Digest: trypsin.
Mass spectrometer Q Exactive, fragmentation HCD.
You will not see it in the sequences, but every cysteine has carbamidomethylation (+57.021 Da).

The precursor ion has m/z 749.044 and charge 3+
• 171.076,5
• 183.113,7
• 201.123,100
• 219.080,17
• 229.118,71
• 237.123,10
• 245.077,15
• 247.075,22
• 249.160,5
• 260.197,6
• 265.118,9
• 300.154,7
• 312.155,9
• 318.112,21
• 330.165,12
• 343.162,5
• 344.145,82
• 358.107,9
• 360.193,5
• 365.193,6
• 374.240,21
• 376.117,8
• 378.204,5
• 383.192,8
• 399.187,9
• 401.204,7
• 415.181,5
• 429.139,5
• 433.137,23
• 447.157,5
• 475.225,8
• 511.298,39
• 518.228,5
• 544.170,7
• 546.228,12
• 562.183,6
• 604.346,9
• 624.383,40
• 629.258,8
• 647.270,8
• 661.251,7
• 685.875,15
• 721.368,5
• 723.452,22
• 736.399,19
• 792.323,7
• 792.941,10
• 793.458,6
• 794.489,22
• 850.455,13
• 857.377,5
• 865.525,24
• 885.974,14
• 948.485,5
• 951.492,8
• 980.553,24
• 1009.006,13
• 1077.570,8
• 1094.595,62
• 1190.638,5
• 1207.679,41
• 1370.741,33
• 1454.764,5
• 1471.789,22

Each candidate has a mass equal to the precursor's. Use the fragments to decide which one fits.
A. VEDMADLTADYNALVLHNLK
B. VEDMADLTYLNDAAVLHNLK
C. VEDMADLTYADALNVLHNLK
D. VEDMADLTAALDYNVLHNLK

The peptide is VEDMADLTYLNDAAVLHNLK (B). b and y ions with a match: 18 for A, 24 for B, 20 for C and 18 for D.

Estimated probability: 99%
Interpreted peaks:
- 260.197: y2
- 374.240: y3
- 511.298: y4
- 624.383: y5
- 723.452: y6
- 794.489: y7
- 865.525: y8
- 980.553: y9
- 1094.595: y10
- 1207.679: y11
- 604.346: y11++
- 1370.741: y12
- 685.875: y12++
- 1471.789: y13
- 736.399: y13++
- 792.941: y14++
- 850.455: y15++
- 885.974: y16++
- 951.492: y17++
- 1009.006: y18++
- 229.118: b2
- 344.145: b3
- 546.228: b5
- 661.251: b6
- 1077.570: y10-NH3
- 1454.764: y13-NH3
- 857.377: b8-H2O
- 201.123: a2
- 518.228: a5
- 219.080: int(DM-CO)
- 237.123: int(TY-CO)
- 245.077: int(ED)
- 247.075: int(DM)
- 265.118: int(TY)
- 300.154: int(ADL)
- 312.155: int(DLT-H2O)
- 318.112: int(DMA)
- 330.165: int(DLT)
- 343.162: int(LND)
- 358.107: int(EDM-H2O)
- 360.193: int(LTY-H2O)
- 365.193: int(LHN)
- 376.117: int(EDM)
- 378.204: int(LTY)
- 401.204: int(ADLT)
- 433.137: int(DMAD)
- 447.157: int(EDMA)